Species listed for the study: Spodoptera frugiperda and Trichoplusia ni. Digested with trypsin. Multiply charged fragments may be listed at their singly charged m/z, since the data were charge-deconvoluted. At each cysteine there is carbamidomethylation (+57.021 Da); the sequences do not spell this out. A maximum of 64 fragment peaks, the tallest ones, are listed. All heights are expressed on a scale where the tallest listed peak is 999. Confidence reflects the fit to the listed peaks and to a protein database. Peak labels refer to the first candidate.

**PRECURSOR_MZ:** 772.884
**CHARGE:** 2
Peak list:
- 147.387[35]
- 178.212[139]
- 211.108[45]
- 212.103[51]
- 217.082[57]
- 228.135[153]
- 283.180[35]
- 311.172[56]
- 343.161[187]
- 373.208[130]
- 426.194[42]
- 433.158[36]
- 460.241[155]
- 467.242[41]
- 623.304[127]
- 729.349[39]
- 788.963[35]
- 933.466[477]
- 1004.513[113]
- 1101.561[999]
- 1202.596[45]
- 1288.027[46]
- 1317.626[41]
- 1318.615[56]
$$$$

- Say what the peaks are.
  373.208 -> y3+; 460.241 -> y4+; 623.304 -> y5+; 933.466 -> y8+; 467.242 -> y8++; 1004.513 -> y9+; 1101.561 -> y10+; 1202.596 -> y11+; 1317.626 -> y12+; 228.135 -> b2+; 343.161 -> b3+; 211.108 -> b2-NH3+; 426.194 -> b4-H2O+; 212.103 -> internal-PN; 217.082 -> internal-DT; 311.172 -> internal-PNV

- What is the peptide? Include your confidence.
  INDTPAPNVYSPEK
Confidence in the match: 99%
Not ruled out: none

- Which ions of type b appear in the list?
  b2 and b3.